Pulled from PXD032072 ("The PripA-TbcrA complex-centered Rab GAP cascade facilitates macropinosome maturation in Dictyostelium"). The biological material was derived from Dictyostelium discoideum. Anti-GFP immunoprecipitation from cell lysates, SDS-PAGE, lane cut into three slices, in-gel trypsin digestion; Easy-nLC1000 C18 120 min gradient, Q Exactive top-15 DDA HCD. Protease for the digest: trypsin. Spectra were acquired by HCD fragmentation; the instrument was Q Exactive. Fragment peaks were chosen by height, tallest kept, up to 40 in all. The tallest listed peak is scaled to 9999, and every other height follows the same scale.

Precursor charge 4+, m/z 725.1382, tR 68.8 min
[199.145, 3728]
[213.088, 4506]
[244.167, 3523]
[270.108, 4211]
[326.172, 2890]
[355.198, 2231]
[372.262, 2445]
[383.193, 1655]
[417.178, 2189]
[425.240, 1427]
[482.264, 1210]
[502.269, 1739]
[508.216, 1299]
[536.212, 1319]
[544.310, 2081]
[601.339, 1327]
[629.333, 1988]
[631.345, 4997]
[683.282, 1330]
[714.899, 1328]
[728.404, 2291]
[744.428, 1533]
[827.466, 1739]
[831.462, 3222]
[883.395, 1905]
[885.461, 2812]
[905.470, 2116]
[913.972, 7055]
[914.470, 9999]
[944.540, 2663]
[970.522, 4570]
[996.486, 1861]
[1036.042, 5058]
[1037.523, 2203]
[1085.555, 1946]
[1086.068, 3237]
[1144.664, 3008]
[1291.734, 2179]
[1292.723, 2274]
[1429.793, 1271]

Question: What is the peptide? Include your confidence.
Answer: VVFGPDLVMLGPDEHFTVLSLSGDKPK
ID confidence: 99%

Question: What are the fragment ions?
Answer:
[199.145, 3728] b2+
[213.088, 4506] int. PD
[244.167, 3523] y2+
[270.108, 4211] int. GPD
[326.172, 2890] int. PDL
[355.198, 2231] ?
[372.262, 2445] y3+
[383.193, 1655] int. GPDL
[417.178, 2189] int. FGPD
[425.240, 1427] int. PDLV
[482.264, 1210] ?
[502.269, 1739] ?
[508.216, 1299] ?
[536.212, 1319] ?
[544.310, 2081] y5+
[601.339, 1327] ?
[629.333, 1988] ?
[631.345, 4997] y6+
[683.282, 1330] ?
[714.899, 1328] y13++
[728.404, 2291] b7+
[744.428, 1533] y7+
[827.466, 1739] b8+
[831.462, 3222] y8+
[883.395, 1905] ?
[885.461, 2812] y16++
[905.470, 2116] ?
[913.972, 7055] y17++
[914.470, 9999] y17++ iso1
[944.540, 2663] y9+
[970.522, 4570] y18++
[996.486, 1861] ?
[1036.042, 5058] y19++
[1037.523, 2203] ?
[1085.555, 1946] ?
[1086.068, 3237] ?
[1144.664, 3008] y11+
[1291.734, 2179] y12+
[1292.723, 2274] ?
[1429.793, 1271] ?